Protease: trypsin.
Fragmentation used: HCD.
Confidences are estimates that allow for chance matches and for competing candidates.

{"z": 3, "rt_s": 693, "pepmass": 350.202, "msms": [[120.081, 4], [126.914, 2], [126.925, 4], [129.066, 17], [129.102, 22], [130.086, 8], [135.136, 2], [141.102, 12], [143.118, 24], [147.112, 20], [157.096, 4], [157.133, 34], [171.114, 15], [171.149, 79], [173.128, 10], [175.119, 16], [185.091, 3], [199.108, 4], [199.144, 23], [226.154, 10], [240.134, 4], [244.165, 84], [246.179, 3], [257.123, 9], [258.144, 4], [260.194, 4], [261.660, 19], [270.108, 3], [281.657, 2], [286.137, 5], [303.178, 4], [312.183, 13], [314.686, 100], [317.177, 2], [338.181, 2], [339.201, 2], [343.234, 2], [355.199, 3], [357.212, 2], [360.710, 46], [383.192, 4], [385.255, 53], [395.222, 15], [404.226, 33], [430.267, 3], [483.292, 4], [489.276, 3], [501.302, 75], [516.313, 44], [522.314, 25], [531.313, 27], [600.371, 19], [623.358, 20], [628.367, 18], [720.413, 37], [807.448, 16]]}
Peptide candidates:
* AGLSPTHPIR, 0.99
Elemental formula: C46H77N15O13
Explained intensity: 33%
Bonds covered: 8 of 9
Precursor neutral mass: 1047.584 Da
Labelled peaks:
129.066,b2
175.119,y1
240.134,int GLS-18
258.144,int GLS
261.660,y4^2
286.137,int SPT
303.178,y5-18^2
312.183,y5^2
355.199,int GLSP
360.710,y6^2
385.255,y3
395.222,y7-18^2
404.226,y7^2
489.276,y9^2
522.314,y4
623.358,y5
720.413,y6
807.448,y7